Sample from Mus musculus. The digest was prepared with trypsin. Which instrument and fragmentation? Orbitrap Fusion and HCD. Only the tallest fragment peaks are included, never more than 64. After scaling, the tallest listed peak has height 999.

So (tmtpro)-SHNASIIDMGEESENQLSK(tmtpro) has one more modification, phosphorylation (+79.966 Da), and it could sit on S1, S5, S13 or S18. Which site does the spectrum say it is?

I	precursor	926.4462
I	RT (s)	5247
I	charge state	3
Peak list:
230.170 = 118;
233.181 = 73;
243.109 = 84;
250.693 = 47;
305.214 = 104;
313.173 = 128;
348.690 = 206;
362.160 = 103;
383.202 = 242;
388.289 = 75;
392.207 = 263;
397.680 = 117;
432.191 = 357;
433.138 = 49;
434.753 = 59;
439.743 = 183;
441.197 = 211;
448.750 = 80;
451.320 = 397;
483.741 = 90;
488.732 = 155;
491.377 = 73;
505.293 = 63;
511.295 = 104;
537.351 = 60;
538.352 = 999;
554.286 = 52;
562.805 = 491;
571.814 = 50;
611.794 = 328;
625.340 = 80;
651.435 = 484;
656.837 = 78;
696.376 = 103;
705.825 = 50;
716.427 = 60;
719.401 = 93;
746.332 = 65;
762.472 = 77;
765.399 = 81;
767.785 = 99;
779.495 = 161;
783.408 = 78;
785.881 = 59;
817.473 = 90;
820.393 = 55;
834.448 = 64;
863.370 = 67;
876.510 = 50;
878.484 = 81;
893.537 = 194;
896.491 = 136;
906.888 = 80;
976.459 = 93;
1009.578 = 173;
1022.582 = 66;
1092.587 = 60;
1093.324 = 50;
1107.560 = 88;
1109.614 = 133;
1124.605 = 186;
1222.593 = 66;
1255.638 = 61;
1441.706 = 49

The modification must be on S1, not on S5, to fit b3++ at 362.160 and b4++ at 397.680. S1 fits b5++ at 441.197, b8++ at 611.794 and y7 at 1109.614; the alternative, S13, fails to. When tested against y2 at 538.352, b8++ at 611.794 and y3 at 651.435, the placement at S1 holds and the placement at S18 does not. S1 carries the modification: (tmtpro)-S(ph)HNASIIDMGEESENQLSK(tmtpro).

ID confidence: 99%
Matched peaks: 451.320 y1 +K(tmtpro), 538.352 y2 +S, 651.435 y3 +L, 779.495 y4 +Q, 893.537 y5 +N, 1022.582 y6 +E, 1109.614 y7 +S, 362.160 b3++ +(tmtpro)-S(ph)HN, 397.680 b4++ +A, 441.197 b5++ +S, 1107.560 b7 +II, 554.286 b7++, 611.794 b8++ +D, 705.825 b10++ +MG, 762.472 y4-NH3, 876.510 y5-NH3, 1092.587 y7-NH3, 511.295 b2-H3PO4, 625.340 b3-H3PO4, 313.173 b3-H3PO4++, 696.376 b4-H3PO4, 348.690 b4-H3PO4++, 783.408 b5-H3PO4, 863.370 b5-H2O, 392.207 b5-H3PO4++, 432.191 b5-H2O++, 896.491 b6-H3PO4, 976.459 b6-H2O, 448.750 b6-H3PO4++, 488.732 b6-H2O++, 1009.578 b7-H3PO4, 505.293 b7-H3PO4++, 1124.605 b8-H3PO4, 562.805 b8-H3PO4++, 1255.638 b9-H3PO4, 656.837 b10-H3PO4++, 1441.706 b11-H3PO4, 785.881 b12-H3PO4++, 243.109 internal NQ, 433.138 internal DMGE, 305.214 whole tag